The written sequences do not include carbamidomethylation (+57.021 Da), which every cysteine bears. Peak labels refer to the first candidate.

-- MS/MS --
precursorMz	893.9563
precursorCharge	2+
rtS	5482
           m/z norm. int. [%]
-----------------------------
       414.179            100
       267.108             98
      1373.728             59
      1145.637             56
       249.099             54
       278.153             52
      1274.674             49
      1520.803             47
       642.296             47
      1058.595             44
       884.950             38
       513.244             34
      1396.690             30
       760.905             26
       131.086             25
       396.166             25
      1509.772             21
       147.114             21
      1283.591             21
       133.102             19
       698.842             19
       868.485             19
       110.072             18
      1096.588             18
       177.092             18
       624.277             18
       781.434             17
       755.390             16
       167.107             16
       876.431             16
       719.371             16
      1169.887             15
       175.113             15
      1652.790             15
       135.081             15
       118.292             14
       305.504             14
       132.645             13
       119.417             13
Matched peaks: y1 147.11, y2 278.15, y9 1058.60, y10 1145.64, y11 1274.67, y12 1373.73, y13 1520.80, y13++ 760.91, b2 267.11, b3 414.18, b4 513.24, b5 642.30, b11 1283.59, b12 1396.69, b12++ 698.84, b13 1509.77, b13++ 755.39, b2-H2O 249.10, b3-H2O 396.17, b5-H2O 624.28, p-H2O++ 884.95, imm H 110.07
Peptide call: EHFVESPDKVDLIMK
Confidence: very high
Calculated monoisotopic mass: 1785.8971 Da | Error: +0.5 ppm | Intensity explained: 76% | Backbone bonds with an ion: 9 of 14 | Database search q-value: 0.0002 | Source protein: Probable 2-methylcitrate dehydratase (PDH1, Q12428) | Protein's organism: Saccharomyces cerevisiae | Order not shown by the fragments: E1-H2, P7-D11

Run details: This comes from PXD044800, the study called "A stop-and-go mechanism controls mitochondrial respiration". Material from Saccharomyces cerevisiae was analysed. The proteins had been digested by trypsin. What were the spectra measured on? Orbitrap Exploris 480.